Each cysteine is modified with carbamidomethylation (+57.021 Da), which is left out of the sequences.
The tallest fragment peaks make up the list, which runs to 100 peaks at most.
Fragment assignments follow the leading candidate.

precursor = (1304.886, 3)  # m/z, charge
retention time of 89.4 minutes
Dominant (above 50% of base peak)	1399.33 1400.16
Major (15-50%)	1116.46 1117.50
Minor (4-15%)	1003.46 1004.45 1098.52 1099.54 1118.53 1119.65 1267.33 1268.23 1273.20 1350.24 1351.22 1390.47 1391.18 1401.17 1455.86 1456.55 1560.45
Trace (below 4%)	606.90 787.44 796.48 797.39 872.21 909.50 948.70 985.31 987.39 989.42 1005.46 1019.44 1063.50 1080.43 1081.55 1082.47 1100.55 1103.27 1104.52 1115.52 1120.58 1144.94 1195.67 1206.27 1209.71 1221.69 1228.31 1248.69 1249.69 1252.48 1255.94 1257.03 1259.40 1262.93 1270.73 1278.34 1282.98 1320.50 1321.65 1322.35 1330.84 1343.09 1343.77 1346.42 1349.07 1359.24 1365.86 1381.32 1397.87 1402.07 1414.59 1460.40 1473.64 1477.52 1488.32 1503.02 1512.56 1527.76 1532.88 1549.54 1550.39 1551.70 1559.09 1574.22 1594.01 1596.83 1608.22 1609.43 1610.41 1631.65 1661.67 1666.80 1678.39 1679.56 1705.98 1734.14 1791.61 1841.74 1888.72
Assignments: 796.48 [y8] | 797.39 [y8 iso1] | 909.50 [y9] | 1003.46 [b10] | 1098.52 [b11-H2O] | 1099.54 [b11-NH3] | 1100.55 [b11-NH3 iso1] | 1116.46 [b11] | 1119.65 [y11] | 1120.58 [y11 iso1] | 1248.69 [y12] | 1249.69 [y12 iso1] | 1267.33 [y23 2+] | 1350.24 [y25-H3PO4 2+] | 1390.47 [y25-H2O 2+ or y25-NH3 2+] | 1399.33 [y25 2+] | 1455.86 [y26 2+] | 1608.22 [y29 2+] | 1666.80 [y31-H3PO4 2+]
Likeliest peptide: LPQSGSQSSMIPS[+79.9663]PPEDDEEEDNDEPLLSGFGDVSK
Confidence: 90%
PTMs: phosphorylation on S13; Calculated mass: 3911.6456 Da; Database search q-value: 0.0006; Source protein: Rab GTPase-activating protein 1 (Rabgap1, A2AWA9); Protein positions: 491-526; Taxon: Mus musculus; Measured neutral mass: 3911.636 Da

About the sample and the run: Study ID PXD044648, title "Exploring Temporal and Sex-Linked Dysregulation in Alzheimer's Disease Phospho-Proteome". Biological source: Mus musculus. Sample conditions: material: hippocampus; time: 9 months of age; extract: TiO2-enriched phosphopeptides. The proteins had been digested by trypsin. Run on LTQ Orbitrap Elite, fragmented with CID. Fragment masses are of low resolution, good to about 0.5 m/z.